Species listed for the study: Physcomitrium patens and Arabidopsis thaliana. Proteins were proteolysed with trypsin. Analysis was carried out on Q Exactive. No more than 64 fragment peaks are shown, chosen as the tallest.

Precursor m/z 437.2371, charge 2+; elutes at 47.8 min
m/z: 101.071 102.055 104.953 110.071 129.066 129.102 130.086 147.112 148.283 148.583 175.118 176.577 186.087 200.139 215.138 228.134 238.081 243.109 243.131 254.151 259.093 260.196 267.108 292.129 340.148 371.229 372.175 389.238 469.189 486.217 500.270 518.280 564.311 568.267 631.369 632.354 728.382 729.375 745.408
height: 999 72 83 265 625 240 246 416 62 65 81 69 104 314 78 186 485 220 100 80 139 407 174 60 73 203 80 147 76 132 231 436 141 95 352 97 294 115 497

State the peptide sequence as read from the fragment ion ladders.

With m/z 437.2371 and charge 2+, the precursor has a neutral mass of 872.460 Da.

y series (read from the C-terminus; start 19.018, water plus a proton):
y1 147.112: +128.094 = K
y2 260.196: +113.084 = L/I
y3 389.238: +129.042 = E
y4 518.280: +129.042 = E
y5 631.369: +113.089 = L/I
y6 745.408: +114.039 = N
Last y ion to whole peptide (MH+): 128.06 = a gap consistent with Q, or A + G

With a proton (1.007) as the starting point, the b ladder from the N-terminus reads:
b(n) 129.066: +128.059 = a gap consistent with Q, or A + G
b(n) 243.109: +114.043 = N

From these steps alone: [128.059]NLEELK. L is written for L/I.

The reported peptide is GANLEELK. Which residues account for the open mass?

- GA: calculated 128.059, observed 128.059
The whole peptide comes to 872.460 Da, against 872.460 measured.

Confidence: 0.99
Interpreted peaks: 101.071 is a2 | 102.055 is immonium E | 129.066 is b2 | 129.102 is y1-H2O | 130.086 is y1-NH3 | 147.112 is y1 | 186.087 is internal AN | 200.139 is internal NL-CO | 215.138 is internal LE-CO | 228.134 is internal NL | 243.109 is b3 | 243.131 is internal LE | 259.093 is internal EE | 260.196 is y2 | 371.229 is y3-H2O | 372.175 is internal LEE | 389.238 is y3 | 486.217 is internal NLEE | 500.270 is y4-H2O | 518.280 is y4 | 631.369 is y5 | 728.382 is y6-NH3 | 745.408 is y6